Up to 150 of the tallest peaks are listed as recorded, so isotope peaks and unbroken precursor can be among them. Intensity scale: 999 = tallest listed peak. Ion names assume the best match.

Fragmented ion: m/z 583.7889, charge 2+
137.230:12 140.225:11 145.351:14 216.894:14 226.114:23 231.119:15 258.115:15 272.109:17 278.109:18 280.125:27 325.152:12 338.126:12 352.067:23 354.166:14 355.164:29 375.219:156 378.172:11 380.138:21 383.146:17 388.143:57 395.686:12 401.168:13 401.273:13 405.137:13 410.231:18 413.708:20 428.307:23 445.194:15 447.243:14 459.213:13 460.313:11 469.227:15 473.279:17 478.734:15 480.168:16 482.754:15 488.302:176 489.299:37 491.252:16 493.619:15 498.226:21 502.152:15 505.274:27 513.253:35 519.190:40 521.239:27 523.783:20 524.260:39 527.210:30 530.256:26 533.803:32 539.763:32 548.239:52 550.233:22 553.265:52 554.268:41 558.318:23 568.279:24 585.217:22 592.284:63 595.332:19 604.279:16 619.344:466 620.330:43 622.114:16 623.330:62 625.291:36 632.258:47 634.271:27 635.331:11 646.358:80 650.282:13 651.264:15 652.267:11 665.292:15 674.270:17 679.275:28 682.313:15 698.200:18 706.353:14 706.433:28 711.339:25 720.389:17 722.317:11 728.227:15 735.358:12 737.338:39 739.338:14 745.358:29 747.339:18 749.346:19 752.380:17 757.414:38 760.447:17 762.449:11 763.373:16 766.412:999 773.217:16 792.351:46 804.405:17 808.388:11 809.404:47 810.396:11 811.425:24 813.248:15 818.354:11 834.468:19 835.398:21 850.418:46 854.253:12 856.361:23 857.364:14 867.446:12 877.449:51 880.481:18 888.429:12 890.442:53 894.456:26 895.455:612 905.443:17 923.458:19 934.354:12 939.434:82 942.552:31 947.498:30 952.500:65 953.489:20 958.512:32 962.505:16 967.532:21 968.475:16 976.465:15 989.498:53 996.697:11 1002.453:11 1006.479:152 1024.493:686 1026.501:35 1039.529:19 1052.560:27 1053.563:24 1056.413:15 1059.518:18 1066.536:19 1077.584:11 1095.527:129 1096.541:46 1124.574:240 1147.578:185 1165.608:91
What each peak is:
| m/z | ion |
|---|---|
| 766.412 | y6+ |
| 1024.493 | y8+ |
| 895.455 | y7+ |
| 619.344 | y5+ |
| 488.302 | y4+ |
| 375.219 | y3+ |
| 1006.479 | y8-H2O+ |
| 1095.527 | y9+ |
| 548.239 | b5+ |
| 877.449 | y7-H2O+ |
| 792.351 | b7+ |
| 539.763 | y9-NH3++ |
| 679.275 | b6+ |
| 521.239 | internal-EFML |
| 383.146 | b4-H2O+ |
| 905.443 | b8+ |
| 401.168 | b4+ |
| 1002.453 | b9-H2O+ |
Interpretation: AAEEFMLLDK
ID confidence: 0.99
Runners-up: n/a
PTMs: none | Molecular formula: C52H83N11O17S | Calculated monoisotopic mass: 1165.5689 Da | Precursor error: -4.9 ppm | Explained intensity: 51% | Bond coverage: 8 of 9 | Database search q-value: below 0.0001 | Taxon: Periconia digitata | Order not shown by the fragments: D9-K10

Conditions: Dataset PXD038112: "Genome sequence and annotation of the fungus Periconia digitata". Sample source (organism): Periconia digitata. Experimental condition: strain: Y3 (CNCM I-4278); material: mycelium. The enzyme used for digestion was trypsin. The data come from timsTOF Pro.